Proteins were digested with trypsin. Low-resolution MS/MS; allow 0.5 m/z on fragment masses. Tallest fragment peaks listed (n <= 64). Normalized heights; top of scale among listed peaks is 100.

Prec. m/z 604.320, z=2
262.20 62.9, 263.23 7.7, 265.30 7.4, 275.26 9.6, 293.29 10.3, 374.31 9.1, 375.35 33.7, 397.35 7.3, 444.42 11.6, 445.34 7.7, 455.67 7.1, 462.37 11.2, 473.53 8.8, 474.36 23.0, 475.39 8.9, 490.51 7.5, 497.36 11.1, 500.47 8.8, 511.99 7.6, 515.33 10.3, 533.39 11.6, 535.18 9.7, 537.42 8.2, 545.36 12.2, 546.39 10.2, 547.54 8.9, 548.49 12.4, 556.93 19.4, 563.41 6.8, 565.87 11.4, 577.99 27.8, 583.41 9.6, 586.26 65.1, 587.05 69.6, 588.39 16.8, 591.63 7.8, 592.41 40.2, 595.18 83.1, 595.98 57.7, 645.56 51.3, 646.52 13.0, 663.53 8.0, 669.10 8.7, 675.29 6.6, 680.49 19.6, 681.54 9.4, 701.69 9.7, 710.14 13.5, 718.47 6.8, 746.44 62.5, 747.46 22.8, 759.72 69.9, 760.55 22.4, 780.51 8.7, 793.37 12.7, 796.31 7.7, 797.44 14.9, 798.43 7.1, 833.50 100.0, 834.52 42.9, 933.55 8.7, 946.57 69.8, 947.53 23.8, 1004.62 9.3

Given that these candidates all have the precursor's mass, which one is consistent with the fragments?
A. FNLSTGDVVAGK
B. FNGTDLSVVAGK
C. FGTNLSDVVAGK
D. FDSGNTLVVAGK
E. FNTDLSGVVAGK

A

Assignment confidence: almost certain
Interpreted peaks:
y9	833.50
p-H2O++	595.18
y10	946.57
b2	262.20
y8	746.44
y7	645.56
b3	375.35
y10 isotope	947.53
y8 isotope	747.46
y6	588.39
y7 isotope	646.52
b5-H2O	545.36
b4	462.37
y3	275.26
b10	1004.62
y4	374.31
b9	933.55
b5	563.41
b7-NH3	718.47